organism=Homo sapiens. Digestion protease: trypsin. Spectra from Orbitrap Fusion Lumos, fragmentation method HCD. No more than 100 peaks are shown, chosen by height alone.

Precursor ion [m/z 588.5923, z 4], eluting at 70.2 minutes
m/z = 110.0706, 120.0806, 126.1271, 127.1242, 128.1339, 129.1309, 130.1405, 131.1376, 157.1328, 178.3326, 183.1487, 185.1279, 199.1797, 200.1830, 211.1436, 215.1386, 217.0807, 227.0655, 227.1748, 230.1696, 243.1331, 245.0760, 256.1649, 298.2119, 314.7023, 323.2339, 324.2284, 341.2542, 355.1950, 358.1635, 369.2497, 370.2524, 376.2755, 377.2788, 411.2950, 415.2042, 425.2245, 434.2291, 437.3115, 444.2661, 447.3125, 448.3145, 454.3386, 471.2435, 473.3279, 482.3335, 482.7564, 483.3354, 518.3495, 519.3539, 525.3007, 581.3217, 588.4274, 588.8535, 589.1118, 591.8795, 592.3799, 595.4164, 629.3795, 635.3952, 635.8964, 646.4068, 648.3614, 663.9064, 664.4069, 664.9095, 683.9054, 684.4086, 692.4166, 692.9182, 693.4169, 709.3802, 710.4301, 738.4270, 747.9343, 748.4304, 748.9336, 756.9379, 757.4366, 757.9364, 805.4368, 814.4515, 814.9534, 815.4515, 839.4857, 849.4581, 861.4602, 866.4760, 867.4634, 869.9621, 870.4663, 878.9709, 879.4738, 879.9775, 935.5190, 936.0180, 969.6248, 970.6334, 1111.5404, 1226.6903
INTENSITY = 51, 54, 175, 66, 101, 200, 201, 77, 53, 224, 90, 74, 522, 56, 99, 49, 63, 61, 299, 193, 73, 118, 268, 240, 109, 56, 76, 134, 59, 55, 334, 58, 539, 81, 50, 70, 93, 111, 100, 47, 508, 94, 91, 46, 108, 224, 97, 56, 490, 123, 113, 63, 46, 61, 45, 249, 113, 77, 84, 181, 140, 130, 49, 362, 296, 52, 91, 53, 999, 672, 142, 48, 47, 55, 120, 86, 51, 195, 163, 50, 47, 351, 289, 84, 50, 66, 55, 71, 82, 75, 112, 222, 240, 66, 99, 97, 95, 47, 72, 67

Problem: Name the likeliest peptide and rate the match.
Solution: LLAALLEDEGGSGRPLLQAAK[TMT6plex] (prob. 99%)

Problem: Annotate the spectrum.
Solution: reporter (126.1271), reporter (127.1242), reporter (128.1339), reporter (129.1309), reporter (130.1405), reporter (131.1376), internal LA-CO (157.1328), internal PL-CO (183.1487), internal LA (185.1279), a(2) (199.1797), a(2) 13C (200.1830), internal PL (211.1436), internal LE-CO (215.1386), internal ED-CO (217.0807), internal ED-H2O (227.0655), b(2) (227.1748), intact tag (230.1696), internal LE (243.1331), internal ED (245.0760), internal LAA (256.1649), b(3) (298.2119), internal PLL (324.2284), a(4) (341.2542), internal LED (358.1635), b(4) (369.2497), b(4) 13C (370.2524), y(1) (376.2755), y(1) 13C (377.2788), y(2) (447.3125), y(2) 13C (448.3145), a(5) (454.3386), internal LLED (471.2435), b(5) (482.3335), b(5) 13C (483.3354), y(3) (518.3495), y(3) 13C (519.3539), y(9)++ (591.8795), y(9)++ 13C (592.3799), b(6) (595.4164), y(4)-NH3 (629.3795), y(10)++ (635.3952), y(10)++ 13C (635.8964), y(4) (646.4068), y(11)++ (663.9064), y(11)++ 13C (664.4069), y(11)++ 13C2 (664.9095), y(12)-NH3++ (683.9054), y(12)-NH3++ 13C (684.4086), y(12)++ (692.4166), y(12)++ 13C (692.9182), y(12)++ 13C2 (693.4169), y(13)-H2O++ (747.9343), y(13)-H2O++ 13C (748.4304), y(13)-H2O++ 13C2 (748.9336), y(13)++ (756.9379), y(13)++ 13C (757.4366), y(13)++ 13C2 (757.9364), y(14)++ (814.4515), y(14)++ 13C (814.9534), y(14)++ 13C2 (815.4515), b(8) (839.4857), y(15)-H2O++ (869.9621), y(15)-NH3++ (870.4663), y(15)++ (878.9709), y(15)++ 13C (879.4738), y(15)++ 13C2 (879.9775), y(16)++ (935.5190), y(16)++ 13C (936.0180), y(7) (969.6248), y(7) 13C (970.6334)

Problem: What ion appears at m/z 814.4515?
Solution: The peak at m/z 814.4515 belongs to y(14)++, i.e. the last 14 residues (DEGGSGRPLLQAAK), charge 2+.

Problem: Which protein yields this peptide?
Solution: Talin-1 (TLN1, Q9Y490), residues 593 to 613.

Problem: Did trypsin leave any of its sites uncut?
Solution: There are none.

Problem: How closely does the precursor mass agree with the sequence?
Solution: Since the calculated m/z is 588.5929, the error works out to -0.9 ppm.